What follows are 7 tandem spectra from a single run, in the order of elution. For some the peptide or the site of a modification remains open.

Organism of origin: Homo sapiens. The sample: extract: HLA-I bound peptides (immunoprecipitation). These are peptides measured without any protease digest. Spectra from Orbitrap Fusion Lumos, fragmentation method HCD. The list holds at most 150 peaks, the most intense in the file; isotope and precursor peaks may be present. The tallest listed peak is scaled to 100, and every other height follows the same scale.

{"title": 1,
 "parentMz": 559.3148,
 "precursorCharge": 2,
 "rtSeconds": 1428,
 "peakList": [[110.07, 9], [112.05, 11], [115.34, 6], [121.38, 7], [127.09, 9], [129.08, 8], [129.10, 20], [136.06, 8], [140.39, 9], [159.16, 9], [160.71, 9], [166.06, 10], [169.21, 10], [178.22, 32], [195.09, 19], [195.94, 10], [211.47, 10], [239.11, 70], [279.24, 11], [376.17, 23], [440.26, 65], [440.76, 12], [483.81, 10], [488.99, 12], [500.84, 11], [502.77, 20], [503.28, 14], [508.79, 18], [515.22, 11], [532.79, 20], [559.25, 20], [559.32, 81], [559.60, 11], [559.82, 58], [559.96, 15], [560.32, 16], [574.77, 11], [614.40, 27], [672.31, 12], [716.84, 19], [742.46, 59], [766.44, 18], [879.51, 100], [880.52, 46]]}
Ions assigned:
mz,ion
110.07,imm(H)
239.11,b2+
376.17,b3+
440.26,y7++
440.76,y7++ M+1
508.79,y8++
559.32,precursor++
559.82,precursor++ M+1
560.32,precursor++ M+2
614.40,y5+
742.46,y6+
879.51,y7+
880.52,y7+ M+1
Proposed peptides:
  THHQVVQRI (confident)
Calculated monoisotopic mass: 1116.6152 Da

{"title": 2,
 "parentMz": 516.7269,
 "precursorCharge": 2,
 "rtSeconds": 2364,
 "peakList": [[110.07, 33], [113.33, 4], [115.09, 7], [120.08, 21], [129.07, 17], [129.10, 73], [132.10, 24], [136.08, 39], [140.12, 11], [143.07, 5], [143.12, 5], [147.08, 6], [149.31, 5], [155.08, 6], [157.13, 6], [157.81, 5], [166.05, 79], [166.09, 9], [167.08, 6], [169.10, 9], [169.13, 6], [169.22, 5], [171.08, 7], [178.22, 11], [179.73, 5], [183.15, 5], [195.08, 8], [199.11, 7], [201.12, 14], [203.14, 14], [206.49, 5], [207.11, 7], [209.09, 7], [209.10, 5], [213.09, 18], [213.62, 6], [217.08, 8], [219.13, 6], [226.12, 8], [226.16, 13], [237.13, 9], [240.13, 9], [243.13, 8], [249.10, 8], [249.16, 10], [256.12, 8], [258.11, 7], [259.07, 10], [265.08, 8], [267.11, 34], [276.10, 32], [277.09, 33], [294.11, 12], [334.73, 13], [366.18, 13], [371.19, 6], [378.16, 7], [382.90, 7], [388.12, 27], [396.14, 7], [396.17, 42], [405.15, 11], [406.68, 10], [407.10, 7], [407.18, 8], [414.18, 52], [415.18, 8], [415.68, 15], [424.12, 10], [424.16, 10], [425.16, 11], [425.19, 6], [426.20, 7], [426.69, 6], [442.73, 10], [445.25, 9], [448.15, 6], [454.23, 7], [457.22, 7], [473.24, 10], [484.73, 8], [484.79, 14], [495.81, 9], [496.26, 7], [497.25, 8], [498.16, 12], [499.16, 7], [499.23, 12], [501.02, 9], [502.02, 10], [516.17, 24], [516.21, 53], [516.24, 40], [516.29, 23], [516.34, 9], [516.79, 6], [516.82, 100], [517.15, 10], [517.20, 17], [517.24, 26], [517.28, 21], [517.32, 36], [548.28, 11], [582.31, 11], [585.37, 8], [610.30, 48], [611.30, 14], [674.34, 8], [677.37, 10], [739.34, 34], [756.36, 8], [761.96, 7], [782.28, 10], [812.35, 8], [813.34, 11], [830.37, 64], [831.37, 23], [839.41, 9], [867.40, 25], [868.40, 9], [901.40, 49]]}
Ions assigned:
mz,ion
110.07,imm(H)
120.08,imm(F)
166.05,y1+
249.10,b2-H2O+
256.12,b4++
267.11,b2+
276.10,y2-H2O+
277.09,y2-NH3+
294.11,y2+
396.17,b3-H2O+
405.15,y3-H2O+
414.18,b3+
415.18,b3+ M+1
454.23,PVEQ internal
473.24,EFPV internal
484.73,precursor-CH4SO++
610.30,b5+
611.30,b5+ M+1
739.34,b6+
839.41,a7+
867.40,b7+
868.40,b7+ M+1
Proposed peptides:
  HEFPVEQM(ox) (confident)
Calculated monoisotopic mass: 1031.4382 Da

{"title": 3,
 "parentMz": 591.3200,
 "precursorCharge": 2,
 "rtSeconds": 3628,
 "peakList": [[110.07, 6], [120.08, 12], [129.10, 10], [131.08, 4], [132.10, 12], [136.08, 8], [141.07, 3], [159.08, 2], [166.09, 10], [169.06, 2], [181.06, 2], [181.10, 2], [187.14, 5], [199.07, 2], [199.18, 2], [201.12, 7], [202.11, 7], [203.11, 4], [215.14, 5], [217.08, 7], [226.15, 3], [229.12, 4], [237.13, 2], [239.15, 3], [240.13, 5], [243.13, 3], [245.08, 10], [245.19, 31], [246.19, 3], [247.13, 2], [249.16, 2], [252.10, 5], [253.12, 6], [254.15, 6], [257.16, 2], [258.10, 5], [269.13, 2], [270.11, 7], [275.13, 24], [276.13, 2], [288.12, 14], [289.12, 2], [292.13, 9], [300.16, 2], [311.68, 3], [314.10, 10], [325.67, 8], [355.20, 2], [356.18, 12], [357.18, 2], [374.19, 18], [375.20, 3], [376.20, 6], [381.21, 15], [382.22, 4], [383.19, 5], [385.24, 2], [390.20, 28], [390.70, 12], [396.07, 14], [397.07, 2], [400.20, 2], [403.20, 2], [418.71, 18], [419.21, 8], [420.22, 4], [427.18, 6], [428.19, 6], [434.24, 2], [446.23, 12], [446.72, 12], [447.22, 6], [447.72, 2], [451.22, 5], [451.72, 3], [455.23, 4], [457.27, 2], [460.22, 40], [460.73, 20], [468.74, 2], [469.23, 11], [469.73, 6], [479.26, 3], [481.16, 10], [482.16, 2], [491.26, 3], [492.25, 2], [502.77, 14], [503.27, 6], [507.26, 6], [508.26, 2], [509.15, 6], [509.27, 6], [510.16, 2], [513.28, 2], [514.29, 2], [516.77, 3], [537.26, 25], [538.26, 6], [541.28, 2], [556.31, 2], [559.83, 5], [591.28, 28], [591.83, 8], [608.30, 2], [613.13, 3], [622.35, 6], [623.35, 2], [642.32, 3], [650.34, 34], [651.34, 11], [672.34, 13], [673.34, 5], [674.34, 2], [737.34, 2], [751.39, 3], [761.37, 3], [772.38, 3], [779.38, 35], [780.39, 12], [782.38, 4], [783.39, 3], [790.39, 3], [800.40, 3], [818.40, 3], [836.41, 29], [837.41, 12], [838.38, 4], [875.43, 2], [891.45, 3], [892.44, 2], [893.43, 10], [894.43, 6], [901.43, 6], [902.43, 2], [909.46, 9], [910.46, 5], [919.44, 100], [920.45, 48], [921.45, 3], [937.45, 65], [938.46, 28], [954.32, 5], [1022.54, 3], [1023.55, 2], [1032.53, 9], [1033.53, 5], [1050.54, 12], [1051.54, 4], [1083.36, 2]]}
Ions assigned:
mz,ion
110.07,imm(H)
131.08,GT-CO internal
132.10,y1+
136.08,imm(Y)
141.07,GT-H2O internal
159.08,GT internal
187.14,TL-CO internal
215.14,TL internal
237.13,HV internal
243.13,LE internal
245.19,y2+
246.19,y2+ M+1
247.13,a2+
270.11,EGT-H2O internal
275.13,b2+
276.13,b2+ M+1
288.12,EGT internal
289.12,EGT internal M+1
300.16,LEG internal
325.67,b5++
356.18,b3-H2O+
357.18,b3-H2O+ M+1
374.19,b3+
375.20,b3+ M+1
385.24,y4-H2O+
390.20,b6++
390.70,b6++ M+1
400.20,HVY internal
418.71,b7++
419.21,b7++ M+1
460.22,b8-H2O++
460.73,b8-H2O++ M+1
469.23,b8++
469.73,b8++ M+1
513.28,HVYL internal
516.77,b9-H2O++
537.26,b4+
538.26,b4+ M+1
622.35,a5+
623.35,a5+ M+1
650.34,b5+
651.34,b5+ M+1
751.39,a6+
761.37,b6-H2O+
779.38,b6+
780.39,b6+ M+1
818.40,b7-H2O+
836.41,b7+
837.41,b7+ M+1
909.46,a8+
910.46,a8+ M+1
919.44,b8-H2O+
920.45,b8-H2O+ M+1
921.45,b8-H2O+ M+2
937.45,b8+
938.46,b8+ M+1
1022.54,a9+
1023.55,a9+ M+1
1032.53,b9-H2O+
1033.53,b9-H2O+ M+1
1050.54,b9+
1051.54,b9+ M+1
Proposed peptides:
  HHVYLEGTLL (confident)
Calculated monoisotopic mass: 1180.6241 Da

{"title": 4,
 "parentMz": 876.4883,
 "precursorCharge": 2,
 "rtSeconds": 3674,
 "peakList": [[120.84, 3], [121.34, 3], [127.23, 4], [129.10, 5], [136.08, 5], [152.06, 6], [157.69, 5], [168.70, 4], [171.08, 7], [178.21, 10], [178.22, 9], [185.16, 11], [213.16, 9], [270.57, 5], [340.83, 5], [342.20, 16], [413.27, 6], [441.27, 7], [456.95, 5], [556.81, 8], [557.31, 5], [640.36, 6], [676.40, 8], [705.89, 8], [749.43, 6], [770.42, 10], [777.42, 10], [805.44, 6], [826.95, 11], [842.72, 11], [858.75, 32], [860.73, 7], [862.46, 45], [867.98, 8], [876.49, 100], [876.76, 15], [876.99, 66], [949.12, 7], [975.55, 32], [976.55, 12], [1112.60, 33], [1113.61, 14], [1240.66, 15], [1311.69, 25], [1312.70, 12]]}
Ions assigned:
mz,ion
185.16,a2+
213.16,b2+
342.20,b3+
413.27,a4+
441.27,b4+
556.81,y10++
557.31,y10++ M+1
640.36,b6+
676.40,y6+
705.89,y13++
749.43,a7+
770.42,y14++
777.42,b7+
805.44,y7+
826.95,y15++
862.46,y8+
867.98,precursor-NH3++
876.49,precursor++
876.99,precursor++ M+1
975.55,y9+
976.55,y9+ M+1
1112.60,y10+
1113.61,y10+ M+1
1240.66,y11+
1311.69,y12+
1312.70,y12+ M+1
Proposed peptides:
  VLEVAQHLGESTVRTI (confident)
Calculated monoisotopic mass: 1750.9577 Da

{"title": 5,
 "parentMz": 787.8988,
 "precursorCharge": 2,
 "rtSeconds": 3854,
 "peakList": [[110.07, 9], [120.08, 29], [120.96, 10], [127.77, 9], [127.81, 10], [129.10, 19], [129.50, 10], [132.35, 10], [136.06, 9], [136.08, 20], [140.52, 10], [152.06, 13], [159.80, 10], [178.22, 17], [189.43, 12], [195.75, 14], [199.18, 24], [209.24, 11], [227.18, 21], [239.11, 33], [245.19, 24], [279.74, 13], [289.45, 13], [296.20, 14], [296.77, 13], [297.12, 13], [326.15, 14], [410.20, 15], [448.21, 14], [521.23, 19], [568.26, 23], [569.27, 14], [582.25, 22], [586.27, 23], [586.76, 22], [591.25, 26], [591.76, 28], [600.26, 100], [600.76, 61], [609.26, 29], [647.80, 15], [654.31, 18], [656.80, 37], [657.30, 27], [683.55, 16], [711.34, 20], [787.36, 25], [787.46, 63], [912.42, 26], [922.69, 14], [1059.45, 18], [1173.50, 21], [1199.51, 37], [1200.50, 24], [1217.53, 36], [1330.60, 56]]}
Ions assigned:
mz,ion
110.07,imm(H)
227.18,y2-H2O+
239.11,b2+
245.19,y2+
326.15,b3+
521.23,b12-H2O++
600.26,b14-H2O++
600.76,b14-H2O++ M+1
609.26,b14++
656.80,b15-H2O++
657.30,b15-H2O++ M+1
711.34,b8+
912.42,b11+
1059.45,b12+
1199.51,b14-H2O+
1217.53,b14+
1330.60,b15+
Proposed peptides:
  THSLGGGTGSGM(ox)GTLLI (possible)
  THSLGGGTGSGM(ox)GTLLL (unlikely)

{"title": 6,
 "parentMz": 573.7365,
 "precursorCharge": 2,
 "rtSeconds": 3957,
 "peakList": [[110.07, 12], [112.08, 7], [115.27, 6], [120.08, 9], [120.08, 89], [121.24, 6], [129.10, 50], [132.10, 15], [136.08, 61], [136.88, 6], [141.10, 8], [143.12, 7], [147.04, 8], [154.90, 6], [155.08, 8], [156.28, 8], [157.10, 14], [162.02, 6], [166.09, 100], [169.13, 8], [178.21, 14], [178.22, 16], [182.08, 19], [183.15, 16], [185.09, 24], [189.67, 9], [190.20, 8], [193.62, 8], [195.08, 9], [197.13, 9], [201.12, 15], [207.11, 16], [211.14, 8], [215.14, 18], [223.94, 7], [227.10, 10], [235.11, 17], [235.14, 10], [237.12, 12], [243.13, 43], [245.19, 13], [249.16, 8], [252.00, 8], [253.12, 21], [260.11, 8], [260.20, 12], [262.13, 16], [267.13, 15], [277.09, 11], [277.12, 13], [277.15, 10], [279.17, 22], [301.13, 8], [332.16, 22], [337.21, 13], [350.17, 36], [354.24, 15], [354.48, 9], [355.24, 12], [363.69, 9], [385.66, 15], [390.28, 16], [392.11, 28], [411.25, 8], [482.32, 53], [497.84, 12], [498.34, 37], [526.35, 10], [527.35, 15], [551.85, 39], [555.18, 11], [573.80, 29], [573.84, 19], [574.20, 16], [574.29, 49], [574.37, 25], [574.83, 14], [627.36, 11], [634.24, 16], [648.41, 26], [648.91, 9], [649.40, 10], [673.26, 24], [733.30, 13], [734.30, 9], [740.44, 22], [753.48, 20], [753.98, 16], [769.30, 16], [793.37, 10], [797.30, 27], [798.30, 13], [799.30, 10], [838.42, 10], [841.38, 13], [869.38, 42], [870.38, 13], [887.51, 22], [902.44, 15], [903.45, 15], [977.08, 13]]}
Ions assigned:
mz,ion
120.08,imm(F)
136.08,imm(Y)
166.09,y1+
215.14,a2+
235.11,y2-H2O+
243.13,b2+
253.12,y2+
332.16,y3-H2O+
350.17,y3+
392.11,M(ox)ED internal
555.18,M(ox)EDY internal
634.24,b5+
733.30,b6-CH4SO+
734.30,b6-CH4SO+ M+1
769.30,a6+
797.30,b6+
798.30,b6+ M+1
799.30,b6+ M+2
Proposed peptides:
  LEM(ox)EDYPSF (confident)
Calculated monoisotopic mass: 1145.4587 Da

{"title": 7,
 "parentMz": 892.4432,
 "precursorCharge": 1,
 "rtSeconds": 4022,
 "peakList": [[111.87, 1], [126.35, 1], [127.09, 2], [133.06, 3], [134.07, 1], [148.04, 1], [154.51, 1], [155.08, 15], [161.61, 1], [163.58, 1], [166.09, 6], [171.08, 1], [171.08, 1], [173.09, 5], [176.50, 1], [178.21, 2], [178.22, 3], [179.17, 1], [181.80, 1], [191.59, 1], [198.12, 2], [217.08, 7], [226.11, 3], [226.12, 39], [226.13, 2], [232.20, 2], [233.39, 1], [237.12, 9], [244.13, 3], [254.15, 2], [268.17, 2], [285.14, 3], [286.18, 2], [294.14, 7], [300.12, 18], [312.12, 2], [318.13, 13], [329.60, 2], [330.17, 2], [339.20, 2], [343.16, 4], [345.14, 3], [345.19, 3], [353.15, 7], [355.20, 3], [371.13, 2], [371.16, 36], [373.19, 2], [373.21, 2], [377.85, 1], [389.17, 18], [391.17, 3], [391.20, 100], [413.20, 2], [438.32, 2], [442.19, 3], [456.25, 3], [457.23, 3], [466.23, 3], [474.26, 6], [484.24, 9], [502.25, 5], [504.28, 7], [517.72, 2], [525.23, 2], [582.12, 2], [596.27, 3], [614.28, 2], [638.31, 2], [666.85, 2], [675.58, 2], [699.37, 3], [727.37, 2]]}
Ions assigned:
mz,ion
127.09,PG-CO internal
155.08,PG internal
166.09,y1+
173.09,TA internal
217.08,b2+
226.12,PGA internal
237.12,y2+
268.17,LPG internal
286.18,TAL internal
294.14,y3+
318.13,b3+
339.20,ALPG internal
371.16,b4-H2O+
373.19,y4-H2O+
389.17,b4+
391.20,y4+
474.26,a5+
484.24,b5-H2O+
502.25,b5+
504.28,y5+
638.31,b7-H2O+
699.37,a8+
727.37,b8+
Proposed peptides:
  SETALPGAF (confident)
Calculated monoisotopic mass: 891.4338 Da